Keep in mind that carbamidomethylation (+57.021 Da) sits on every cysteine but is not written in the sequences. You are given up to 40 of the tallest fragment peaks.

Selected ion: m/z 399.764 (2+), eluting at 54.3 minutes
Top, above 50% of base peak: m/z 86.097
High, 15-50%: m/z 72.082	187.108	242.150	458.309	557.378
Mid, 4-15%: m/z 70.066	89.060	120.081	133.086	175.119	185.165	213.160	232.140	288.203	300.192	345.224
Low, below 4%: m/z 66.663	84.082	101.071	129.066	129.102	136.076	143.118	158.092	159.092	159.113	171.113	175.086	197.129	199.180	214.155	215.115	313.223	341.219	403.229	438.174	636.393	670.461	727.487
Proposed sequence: AGLVLLGR
Probability: 99%
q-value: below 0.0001
Order taken from the database: none
Marked peaks: 86.097 imm. L/I, 458.309 y4, 557.378 y5, 242.150 b3, 72.082 imm. V, 345.224 y3, 185.165 LV-CO internal, 213.160 LV internal, 175.119 y1, 232.140 y2, 129.066 b2, 143.118 GL-CO internal, 313.223 a4, 215.115 y2-NH3, 727.487 y7, 341.219 b4, 101.071 a2, 171.113 GL internal, 158.092 y1-NH3, 214.155 a3, 670.461 y6

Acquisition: Source species: Myxococcus xanthus DK 1622. The sample: strain: DK1622 derivative. The protease here was trypsin. Instrument: Q Exactive.